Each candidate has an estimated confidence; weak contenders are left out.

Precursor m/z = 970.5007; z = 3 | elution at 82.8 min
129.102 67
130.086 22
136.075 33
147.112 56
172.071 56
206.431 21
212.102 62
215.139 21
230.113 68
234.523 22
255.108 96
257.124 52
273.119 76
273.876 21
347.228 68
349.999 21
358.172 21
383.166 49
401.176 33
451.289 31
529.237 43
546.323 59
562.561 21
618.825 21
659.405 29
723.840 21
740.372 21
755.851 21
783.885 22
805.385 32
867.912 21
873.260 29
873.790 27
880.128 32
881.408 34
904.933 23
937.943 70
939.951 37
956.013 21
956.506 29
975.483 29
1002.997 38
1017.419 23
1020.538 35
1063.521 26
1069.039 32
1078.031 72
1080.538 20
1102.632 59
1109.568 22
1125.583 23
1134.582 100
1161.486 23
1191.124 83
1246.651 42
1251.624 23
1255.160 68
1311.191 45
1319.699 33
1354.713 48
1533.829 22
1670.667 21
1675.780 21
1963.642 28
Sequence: (+43.01)-GATQQILDEAERSLHDALC(+57.02)VLAQTVK - 99%
Modifications: carbamylation on the N-terminus and carbamidomethylation on C19 | Calculated mass: 2908.4713 Da | Precursor error: +3.1 ppm | Matched intensity: 62% | Backbone bonds with an ion: 15 of 25 | Protein match: T-complex protein 1 subunit beta (CCT2, P78371) | Position in protein: 377-402 | Taxon: Homo sapiens | Neutral mass: 2908.480 Da | Residues whose order the peaks leave open: G1-A2, A10-L14, H15-D16, L18-V20, A22-Q23, T24-V25
Matched peaks: y1-H2O (129.102) | y1-NH3 (130.086) | y1 (147.112) | b2 (172.071) | int(TQ-H2O) (212.102) | int(TQ) (230.113) | b3-H2O (255.108) | int(QQ) (257.124) | b3 (273.119) | y3 (347.228) | int(TQQ) (358.172) | b4-H2O (383.166) | b4 (401.176) | b5 (529.237) | y5 (546.323) | y6 (659.405) | b17 2+ (939.951) | y17 2+ (956.013) | y17 2+ M+1 (956.506) | y18 2+ (1020.538) | y19-H2O 2+ (1069.039) | y19 2+ (1078.031) | y10 (1102.632) | y20-H2O 2+ (1125.583) | y20 2+ (1134.582) | y21 2+ (1191.124) | y22-NH3 2+ (1246.651) | y22 2+ (1255.160) | y12 (1354.713) | b15-NH3 (1675.780)

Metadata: Sample species: Homo sapiens. The peptides come from proteins digested with trypsin. The method of fragmentation was HCD.